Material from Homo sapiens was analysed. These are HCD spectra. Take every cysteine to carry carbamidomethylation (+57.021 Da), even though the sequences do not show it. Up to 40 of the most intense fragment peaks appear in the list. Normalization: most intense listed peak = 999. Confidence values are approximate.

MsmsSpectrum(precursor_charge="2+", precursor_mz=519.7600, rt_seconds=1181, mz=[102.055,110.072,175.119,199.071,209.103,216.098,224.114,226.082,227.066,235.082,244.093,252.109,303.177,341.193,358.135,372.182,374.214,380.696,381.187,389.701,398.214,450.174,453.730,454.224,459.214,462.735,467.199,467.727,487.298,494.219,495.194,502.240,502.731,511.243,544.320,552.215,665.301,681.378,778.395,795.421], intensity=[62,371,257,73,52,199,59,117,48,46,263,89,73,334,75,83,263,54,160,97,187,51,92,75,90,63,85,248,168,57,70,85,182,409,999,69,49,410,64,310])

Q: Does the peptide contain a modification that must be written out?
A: No modification to report.

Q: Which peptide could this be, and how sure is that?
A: NENHGIAQR, high

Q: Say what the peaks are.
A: 544.32 (y5), 681.38 (y6), 511.24 (precursor-NH3^2+), 110.07 (immonium H), 341.19 (y6^2+), 795.42 (y7), 374.21 (y3), 244.09 (b2), 175.12 (y1), 216.10 (a2), 398.21 (y7^2+), 487.30 (y4), 226.08 (b2-H2O), 389.70 (y7-NH3^2+), 453.73 (y8-H2O^2+), 252.11 (int. NH), 467.20 (a4), 358.14 (b3), 454.22 (y8-NH3^2+), 303.18 (y2), 495.19 (b4), 552.22 (b5), 778.40 (y7-NH3), 462.74 (y8^2+), 102.06 (immonium E), 224.11 (int. NH-CO), 665.30 (b6), 227.07 (b2-NH3)

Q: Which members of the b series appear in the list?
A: b2, b3, b4, b5 and b6.

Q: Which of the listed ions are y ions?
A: y1, y2, y3, y4, y5, y6, y7 and y8.

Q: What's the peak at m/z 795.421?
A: m/z 795.421: y7, the last 7 residues (NHGIAQR), charge 1+.